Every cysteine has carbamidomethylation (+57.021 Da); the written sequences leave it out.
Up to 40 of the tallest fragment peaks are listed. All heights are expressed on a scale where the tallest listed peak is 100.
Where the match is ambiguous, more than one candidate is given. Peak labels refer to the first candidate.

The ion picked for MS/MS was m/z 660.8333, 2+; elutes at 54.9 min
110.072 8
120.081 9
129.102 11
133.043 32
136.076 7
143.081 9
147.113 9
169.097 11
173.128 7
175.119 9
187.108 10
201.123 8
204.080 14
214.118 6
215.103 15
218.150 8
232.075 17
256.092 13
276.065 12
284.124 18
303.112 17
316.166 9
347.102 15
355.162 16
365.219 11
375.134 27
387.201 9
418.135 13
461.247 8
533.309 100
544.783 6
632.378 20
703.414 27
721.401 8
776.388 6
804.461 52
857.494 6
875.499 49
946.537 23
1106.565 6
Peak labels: y1 = 147.113, y2 = 218.150, y3 = 365.219, y5 = 533.309, y6 = 632.378, y7 = 703.414, y8 = 804.461, y9 = 875.499, y10 = 946.537, y11 = 1106.565, b2 = 215.103, b3 = 375.134, y1-H2O = 129.102, y2-NH3 = 201.123, y9-H2O = 857.494, y11-H2O^2 = 544.783, a2 = 187.108, int. AA = 143.081, int. PA = 169.097, int. CA-CO = 204.080, int. CA = 232.075, int. DC = 276.065, int. CAA = 303.112, int. PAF = 316.166, int. DCA = 347.102, int. PAFA = 387.201, imm. F = 120.081, imm. C(cam) = 133.043
Putative IDs:
  VDCAATAVPAFAK	0.99
Elemental formula: C58H93N15O18S | Calculated mass: 1319.6544 Da | Error: -1.8 ppm | Intensity explained: 82% | Bonds covered: 10 of 12 | Observed mass: 1319.652 Da | Residues the ladder does not order: V1-D2, P9-A10

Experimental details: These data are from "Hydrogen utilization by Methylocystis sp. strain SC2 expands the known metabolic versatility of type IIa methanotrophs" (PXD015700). The sample derives from Methylocystis hydrogenophila. Sample conditions: strain: SC2; material: cells. The protein sample was treated with trypsin for digestion. Instrument for these spectra: Q Exactive.